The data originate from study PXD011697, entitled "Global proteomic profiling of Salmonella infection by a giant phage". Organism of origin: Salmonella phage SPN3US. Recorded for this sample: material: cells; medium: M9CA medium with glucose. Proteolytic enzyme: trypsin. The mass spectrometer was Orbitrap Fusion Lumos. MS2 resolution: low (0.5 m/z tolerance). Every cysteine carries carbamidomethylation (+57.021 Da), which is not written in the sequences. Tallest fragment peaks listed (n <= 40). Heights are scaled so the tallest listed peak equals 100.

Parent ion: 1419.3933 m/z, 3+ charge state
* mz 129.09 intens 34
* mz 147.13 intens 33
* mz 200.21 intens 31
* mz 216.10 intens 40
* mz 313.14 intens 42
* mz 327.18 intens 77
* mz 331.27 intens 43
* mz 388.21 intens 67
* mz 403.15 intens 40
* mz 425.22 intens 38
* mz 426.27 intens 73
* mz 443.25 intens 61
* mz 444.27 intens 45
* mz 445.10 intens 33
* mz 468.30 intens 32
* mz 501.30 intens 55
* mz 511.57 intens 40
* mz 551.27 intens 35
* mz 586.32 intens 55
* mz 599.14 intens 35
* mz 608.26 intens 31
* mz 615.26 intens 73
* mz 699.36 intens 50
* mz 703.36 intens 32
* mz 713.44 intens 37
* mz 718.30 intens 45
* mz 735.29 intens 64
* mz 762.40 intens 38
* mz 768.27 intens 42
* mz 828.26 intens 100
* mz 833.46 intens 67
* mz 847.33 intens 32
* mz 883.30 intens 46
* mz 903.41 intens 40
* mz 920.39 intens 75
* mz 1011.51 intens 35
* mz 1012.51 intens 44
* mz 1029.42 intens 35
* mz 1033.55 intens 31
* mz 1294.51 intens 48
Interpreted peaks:
129.09 y1-H2O
147.13 y1
216.10 b2
313.14 y3-H2O or b3-NH3
331.27 y3
388.21 y4
443.25 b4
501.30 y5
615.26 y6
762.40 y7
833.46 y8
920.39 y9
1011.51 y19++ or b9-H2O
1029.42 b9
1033.55 y10
1294.51 y12
Top hit: QSNLCLEIALPTKPLNDVNDENGEIALCTLSAFNLGAIK
Est. probability: 0.90
Calculated mass: 4255.1505 Da
Explained intensity: 41%
Bonds covered: 13 of 38
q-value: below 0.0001